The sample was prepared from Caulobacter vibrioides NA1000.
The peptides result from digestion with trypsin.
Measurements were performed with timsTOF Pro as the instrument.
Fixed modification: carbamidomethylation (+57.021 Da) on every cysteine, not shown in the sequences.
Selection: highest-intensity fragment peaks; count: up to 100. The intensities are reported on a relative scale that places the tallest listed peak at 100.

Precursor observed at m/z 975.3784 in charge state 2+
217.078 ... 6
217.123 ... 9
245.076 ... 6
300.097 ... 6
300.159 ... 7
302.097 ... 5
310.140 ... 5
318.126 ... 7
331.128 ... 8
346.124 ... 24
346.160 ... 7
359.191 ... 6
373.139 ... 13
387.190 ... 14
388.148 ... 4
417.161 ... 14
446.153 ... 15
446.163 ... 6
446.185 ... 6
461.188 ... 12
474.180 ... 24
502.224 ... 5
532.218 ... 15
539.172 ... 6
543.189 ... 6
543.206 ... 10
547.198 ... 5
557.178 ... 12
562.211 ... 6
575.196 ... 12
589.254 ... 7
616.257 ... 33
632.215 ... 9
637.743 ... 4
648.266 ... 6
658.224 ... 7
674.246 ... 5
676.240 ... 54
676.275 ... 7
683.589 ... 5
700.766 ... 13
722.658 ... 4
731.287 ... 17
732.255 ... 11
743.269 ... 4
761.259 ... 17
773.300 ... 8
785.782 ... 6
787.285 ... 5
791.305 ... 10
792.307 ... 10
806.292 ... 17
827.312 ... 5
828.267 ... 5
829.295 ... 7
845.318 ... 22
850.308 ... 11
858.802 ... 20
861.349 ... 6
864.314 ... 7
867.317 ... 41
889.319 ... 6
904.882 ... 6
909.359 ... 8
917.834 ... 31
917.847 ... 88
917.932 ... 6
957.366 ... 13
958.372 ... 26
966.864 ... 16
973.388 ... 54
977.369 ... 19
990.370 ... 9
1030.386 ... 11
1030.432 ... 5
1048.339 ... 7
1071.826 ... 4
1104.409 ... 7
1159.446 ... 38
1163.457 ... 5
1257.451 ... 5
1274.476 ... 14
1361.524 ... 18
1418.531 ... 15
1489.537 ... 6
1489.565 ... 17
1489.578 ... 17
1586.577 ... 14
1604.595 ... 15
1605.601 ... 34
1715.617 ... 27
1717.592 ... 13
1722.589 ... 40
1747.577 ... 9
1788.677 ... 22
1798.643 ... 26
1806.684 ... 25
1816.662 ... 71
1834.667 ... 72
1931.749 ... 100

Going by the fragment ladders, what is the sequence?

The neutral mass is 1948.742 Da for the 2+ precursor at m/z 975.3784.

Beginning at water plus a proton (19.018), read the y ions from the C-terminus:
y2 217.123: +198.105 = tentatively P + T, order unknown
y3 346.160: +129.037 = E
y4 461.188: +115.028 = D
y5 532.218: +71.030 = A
y6 589.254: +57.036 = G
y7 676.275: +87.021 = S
y8 791.305: +115.030 = D
y ion 977.369: +186.064 = tentatively W, or A + D, or E + G, order unknown
Remainder from the last y ion to MH+: 972.38 = a stretch that the mass alone does not identify

b ions in order from the N-terminus, measured from a proton (1.007):
b ion 300.159: +299.152 = tentatively L/I + W, order unknown
b ion 387.190: +87.031 = S
b ion 616.257: +229.067 = tentatively D + N, order unknown
b ion 731.287: +115.030 = D
b ion 845.318: +114.031 = N
b ion 973.388: +128.070 = Q
b ion 1159.446: +186.058 = tentatively A + D, or E + G, order unknown
b ion 1274.476: +115.030 = D
b ion 1361.524: +87.048 = S
b ion 1418.531: +57.007 = G
b ion 1489.565: +71.034 = A
b ion 1604.595: +115.030 = D
b ion 1834.667: +230.072 = tentatively D + D, or E + T, order unknown
MH+ - H2O - last b ion: 97.07 = P

Joining the ladders at b 1834.667 and y 217.123: 101.03 = T

Sequence with mass gaps: <299.152>S<229.067>DNQ<186.058>DSGADETP.

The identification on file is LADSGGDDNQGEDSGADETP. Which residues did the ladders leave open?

299.152: LAD, 299.148 by calculation
229.067: GGD, 229.070 by calculation
186.058: GE, 186.064 by calculation
Whole peptide: calculated 1948.741 Da, measured 1948.742.

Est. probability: 99%
Peaks accounted for: 217.123 = y_2, 300.159 = b_3, 302.097 = int. GED, 346.124 = int. DET, 346.160 = y_3, 359.191 = a_4, 387.190 = b_4, 417.161 = int. ADET, 461.188 = y_4, 532.218 = y_5, 589.254 = y_6, 616.257 = b_7, 676.275 = y_7, 731.287 = b_8, 773.300 = y_8-H2O, 791.305 = y_8, 827.312 = b_9-H2O, 845.318 = b_9, 966.864 = precursor-NH3 2+, 973.388 = b_10, 977.369 = y_10, 1159.446 = b_12, 1257.451 = b_13-NH3, 1274.476 = b_13, 1361.524 = b_14, 1418.531 = b_15, 1489.537 = y_15-NH3, 1489.565 = b_16, 1586.577 = b_17-H2O, 1604.595 = b_17, 1715.617 = b_18-H2O, 1806.684 = a_19, 1816.662 = b_19-H2O, 1834.667 = b_19